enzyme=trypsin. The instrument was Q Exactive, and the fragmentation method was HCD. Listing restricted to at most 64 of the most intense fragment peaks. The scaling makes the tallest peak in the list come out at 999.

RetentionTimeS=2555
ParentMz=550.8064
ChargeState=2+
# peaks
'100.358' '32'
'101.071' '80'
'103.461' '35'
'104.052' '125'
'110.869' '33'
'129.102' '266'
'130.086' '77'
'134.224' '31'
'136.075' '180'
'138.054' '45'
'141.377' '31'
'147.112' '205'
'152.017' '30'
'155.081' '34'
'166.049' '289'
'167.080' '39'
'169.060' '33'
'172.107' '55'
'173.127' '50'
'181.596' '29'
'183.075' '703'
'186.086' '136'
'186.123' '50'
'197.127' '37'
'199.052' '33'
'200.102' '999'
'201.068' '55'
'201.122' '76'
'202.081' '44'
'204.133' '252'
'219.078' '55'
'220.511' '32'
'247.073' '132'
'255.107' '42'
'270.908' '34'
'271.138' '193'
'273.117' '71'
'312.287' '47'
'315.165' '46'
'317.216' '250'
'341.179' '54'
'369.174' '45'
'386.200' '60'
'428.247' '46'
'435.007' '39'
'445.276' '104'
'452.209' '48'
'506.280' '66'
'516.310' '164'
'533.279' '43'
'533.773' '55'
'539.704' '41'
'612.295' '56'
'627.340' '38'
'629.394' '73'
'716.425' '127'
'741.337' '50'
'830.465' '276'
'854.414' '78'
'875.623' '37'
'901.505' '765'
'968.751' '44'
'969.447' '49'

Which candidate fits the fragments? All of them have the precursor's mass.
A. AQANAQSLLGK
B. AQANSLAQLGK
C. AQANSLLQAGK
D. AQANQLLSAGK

Choice B, AQANSLAQLGK. b and y ion matches: 8 for A, 11 for B, 9 for C and 7 for D.

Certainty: secure
Fragment matches: 101.071 -> imm(Q), 129.102 -> y1-H2O, 130.086 -> y1-NH3, 147.112 -> y1, 172.107 -> a2, 173.127 -> int SL-CO, 183.075 -> b2-NH3, 186.086 -> int AN, 186.123 -> y2-H2O, 200.102 -> b2, 201.122 -> int SL, 202.081 -> int NS, 204.133 -> y2, 255.107 -> int ANS-H2O, 271.138 -> b3, 273.117 -> int ANS, 315.165 -> int NSL, 317.216 -> y3, 386.200 -> int ANSL, 428.247 -> y4-NH3, 445.276 -> y4, 506.280 -> y10-H2O 2+, 516.310 -> y5, 629.394 -> y6, 716.425 -> y7, 830.465 -> y8, 901.505 -> y9